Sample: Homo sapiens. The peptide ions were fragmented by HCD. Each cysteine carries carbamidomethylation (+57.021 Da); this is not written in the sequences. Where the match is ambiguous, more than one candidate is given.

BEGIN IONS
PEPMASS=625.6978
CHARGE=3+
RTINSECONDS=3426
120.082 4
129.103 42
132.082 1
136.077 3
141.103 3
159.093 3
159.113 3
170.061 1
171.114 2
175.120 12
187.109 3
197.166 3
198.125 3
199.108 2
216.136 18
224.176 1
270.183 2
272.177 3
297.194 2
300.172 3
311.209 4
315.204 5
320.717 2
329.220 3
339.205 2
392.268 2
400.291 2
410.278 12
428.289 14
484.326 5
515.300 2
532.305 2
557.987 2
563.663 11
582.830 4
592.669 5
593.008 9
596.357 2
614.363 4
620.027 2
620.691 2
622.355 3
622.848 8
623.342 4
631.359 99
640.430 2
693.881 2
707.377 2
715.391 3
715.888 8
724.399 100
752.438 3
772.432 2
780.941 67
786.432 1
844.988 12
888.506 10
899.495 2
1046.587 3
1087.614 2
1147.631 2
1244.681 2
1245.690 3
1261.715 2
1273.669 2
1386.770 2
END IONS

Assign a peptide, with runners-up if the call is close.
VSKLWPTFFERPLVR (confident)

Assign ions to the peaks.
imm. F at 120.082; imm. W at 159.093; a2 at 159.113; int(PT-CO) at 171.114; y1 at 175.120; b2 at 187.109; int(SK-H2O) at 198.125; int(PT) at 199.108; int(SK) at 216.136; int(LW-CO) at 272.177; b3-H2O at 297.194; int(LW) at 300.172; int(SKL-H2O) at 311.209; b3 at 315.204; y5^2 at 320.717; int(SKL) at 329.220; a4 at 400.291; b4-H2O at 410.278; b4 at 428.289; y4 at 484.326; int(SKLW) at 515.300; y8^2 at 532.305; y13^3 at 563.663; y9^2 at 582.830; y14^3 at 592.669; y14^3 M+1 at 593.008; b5-H2O at 596.357; b5 at 614.363; y10-H2O^2 at 622.355; y10-NH3^2 at 622.848; y10^2 at 631.359; y5 at 640.430; y11-H2O^2 at 715.391; y11-NH3^2 at 715.888; y11^2 at 724.399; y6-NH3 at 752.438; y12-NH3^2 at 772.432; y12^2 at 780.941; y13^2 at 844.988; y14^2 at 888.506; y8-NH3 at 1046.587; y9-NH3 at 1147.631; y10-NH3 at 1244.681; y10-NH3 M+1 at 1245.690; y10 at 1261.715